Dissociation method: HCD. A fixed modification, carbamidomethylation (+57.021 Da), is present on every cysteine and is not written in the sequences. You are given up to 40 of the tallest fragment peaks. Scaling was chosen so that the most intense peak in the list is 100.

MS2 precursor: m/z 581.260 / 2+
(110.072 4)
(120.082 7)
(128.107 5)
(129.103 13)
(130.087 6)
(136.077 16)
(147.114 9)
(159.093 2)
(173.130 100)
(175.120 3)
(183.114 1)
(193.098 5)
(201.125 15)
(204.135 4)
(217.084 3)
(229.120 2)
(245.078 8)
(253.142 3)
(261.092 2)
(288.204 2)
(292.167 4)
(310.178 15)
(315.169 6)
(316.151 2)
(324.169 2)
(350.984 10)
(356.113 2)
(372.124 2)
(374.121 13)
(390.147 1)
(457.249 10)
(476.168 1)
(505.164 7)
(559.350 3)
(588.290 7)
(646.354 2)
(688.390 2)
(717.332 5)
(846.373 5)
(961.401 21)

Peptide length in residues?
It has 9 residues.

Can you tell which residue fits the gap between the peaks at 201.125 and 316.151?
The gap equals 115.026 and corresponds to aspartate (D), which has a residue mass of 115.027.

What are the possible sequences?
#1 SLDEEMFYK - 90%

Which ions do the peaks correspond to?
immonium F (120.082), y1-H2O (129.103), y1-NH3 (130.087), immonium Y (136.077), y1 (147.114), a2 (173.130), b2-H2O (183.114), b2 (201.125), int DE-CO (217.084), int LD (229.120), int DE (245.078), int EM (261.092), y2-H2O (292.167), y2 (310.178), b3 (316.151), int DEE-H2O (356.113), int DEE (374.121), y3 (457.249), int DEEM (505.164), y4 (588.290), y5 (717.332), y6 (846.373), y7 (961.401)

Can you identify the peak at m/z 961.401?
You are looking at y7 at m/z 961.401, which corresponds to the last 7 residues (DEEMFYK), charge 1+.

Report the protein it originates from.
Fermitin family homolog 2 (FERMT2, Q96AC1), residues 666 to 674.